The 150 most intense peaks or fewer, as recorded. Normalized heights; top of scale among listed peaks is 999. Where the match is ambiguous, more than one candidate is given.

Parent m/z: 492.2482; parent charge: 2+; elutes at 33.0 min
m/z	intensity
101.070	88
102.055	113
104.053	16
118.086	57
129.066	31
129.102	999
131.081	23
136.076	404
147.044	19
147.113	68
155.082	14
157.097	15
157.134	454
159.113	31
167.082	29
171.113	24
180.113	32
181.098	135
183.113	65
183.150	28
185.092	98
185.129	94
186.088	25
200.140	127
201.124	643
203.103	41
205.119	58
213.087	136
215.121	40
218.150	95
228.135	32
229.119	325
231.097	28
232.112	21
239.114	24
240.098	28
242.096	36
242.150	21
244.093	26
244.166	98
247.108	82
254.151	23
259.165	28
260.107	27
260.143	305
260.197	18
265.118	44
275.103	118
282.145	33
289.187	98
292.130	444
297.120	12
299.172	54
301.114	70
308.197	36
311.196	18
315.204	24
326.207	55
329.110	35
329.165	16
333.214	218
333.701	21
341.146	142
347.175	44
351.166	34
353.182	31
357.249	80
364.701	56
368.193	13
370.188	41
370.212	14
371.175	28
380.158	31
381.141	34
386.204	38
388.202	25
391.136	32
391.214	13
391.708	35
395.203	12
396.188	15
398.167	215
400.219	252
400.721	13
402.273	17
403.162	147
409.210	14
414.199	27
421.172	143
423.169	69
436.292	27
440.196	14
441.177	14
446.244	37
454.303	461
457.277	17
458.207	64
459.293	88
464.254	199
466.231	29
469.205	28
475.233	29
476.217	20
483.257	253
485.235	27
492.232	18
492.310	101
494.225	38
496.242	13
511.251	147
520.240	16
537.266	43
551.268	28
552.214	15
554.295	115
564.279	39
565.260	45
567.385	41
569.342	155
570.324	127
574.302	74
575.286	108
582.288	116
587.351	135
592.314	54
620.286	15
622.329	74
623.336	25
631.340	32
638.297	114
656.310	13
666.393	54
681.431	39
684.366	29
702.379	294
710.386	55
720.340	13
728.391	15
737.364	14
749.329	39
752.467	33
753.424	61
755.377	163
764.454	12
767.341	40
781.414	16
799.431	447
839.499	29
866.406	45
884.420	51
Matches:
1. VEYQMKSV | 99%
Mods: none
Elemental formula: C43H70N10O14S
Theoretical neutral mass: 982.4794 Da
Mass error: +2.5 ppm
Intensity explained: 26%
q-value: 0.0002
Protein: Protein SON (SON, P18583)
Protein positions: 268-275
Order not fixed by the main ion series: none
Ions assigned: y1 118.086; y2 205.119; y3 333.214; y4 464.254; y5 592.314; y6 755.377; y7 884.420; b2 229.119; b4 520.240; b7 866.406; y3-H2O 315.204; y4-H2O 446.244; y5-H2O 574.302; y5-NH3 575.286; y6-H2O 737.364; a2 201.124; internal MKS-H2O 329.165; internal MKS 347.175; internal QMK 388.202; internal EYQ-H2O 403.162; internal EYQ 421.172; internal YQM 423.169; internal QMKS 475.233; internal YQMK 551.268; internal EYQM 552.214; immonium Q 101.070; immonium E 102.055; immonium M 104.053; immonium Y 136.076
Likely co-fragmented peptide: GSSANIPPLK, 2+, precursor 492.28. Ions: y1 147.113; y2 260.197; y3 357.249; y4 454.303; y5 567.385; y6 681.431; y7 752.467; y8 839.499

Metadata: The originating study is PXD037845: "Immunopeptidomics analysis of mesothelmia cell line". The sample was prepared from Homo sapiens. These peptides were analyzed without prior protease digestion. The instrument used was Orbitrap Fusion.